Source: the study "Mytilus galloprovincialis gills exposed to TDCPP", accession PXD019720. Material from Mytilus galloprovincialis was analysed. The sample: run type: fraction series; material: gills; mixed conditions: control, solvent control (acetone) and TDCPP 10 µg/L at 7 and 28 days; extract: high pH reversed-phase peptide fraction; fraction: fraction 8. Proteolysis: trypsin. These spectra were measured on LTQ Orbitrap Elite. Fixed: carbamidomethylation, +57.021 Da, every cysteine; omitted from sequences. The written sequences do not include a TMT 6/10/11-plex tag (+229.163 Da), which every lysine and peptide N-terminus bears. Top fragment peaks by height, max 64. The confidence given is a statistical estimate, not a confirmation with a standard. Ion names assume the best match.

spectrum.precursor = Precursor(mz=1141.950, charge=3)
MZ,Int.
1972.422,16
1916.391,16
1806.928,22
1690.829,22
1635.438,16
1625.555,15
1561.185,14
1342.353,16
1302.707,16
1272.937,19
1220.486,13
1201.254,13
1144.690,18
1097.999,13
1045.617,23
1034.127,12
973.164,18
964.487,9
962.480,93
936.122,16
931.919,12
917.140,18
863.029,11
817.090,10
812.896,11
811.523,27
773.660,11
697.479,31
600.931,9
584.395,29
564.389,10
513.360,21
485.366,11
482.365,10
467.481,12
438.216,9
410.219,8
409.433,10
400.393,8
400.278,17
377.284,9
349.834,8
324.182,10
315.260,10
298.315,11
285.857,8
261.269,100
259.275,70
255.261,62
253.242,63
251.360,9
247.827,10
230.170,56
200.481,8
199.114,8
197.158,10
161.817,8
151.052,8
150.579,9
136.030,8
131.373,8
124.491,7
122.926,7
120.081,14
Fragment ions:
mz,ion
120.081,immonium F
230.170,whole tag
315.260,a1+
400.278,b2+
485.366,a3+
513.360,b3+
584.395,b4+
697.479,b5+
811.523,b6+
962.480,y6+
1045.617,b8+
1144.690,b9+
1302.707,y7-NH3+
Top hit: LGLALNFSVFYYEIMNKPEEACK
Confidence: 90%
Molecular formula: C150[13C]12H250N31[15N]3O42S2
Calculated mass: 3422.8227 Da
Intensity explained: 30%
Bond coverage: 8 of 22
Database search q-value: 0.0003
Protein match: 14-3-3 protein epsilon (MGAL_10B065428, A0A8B6HI14)
Position in protein: 183-205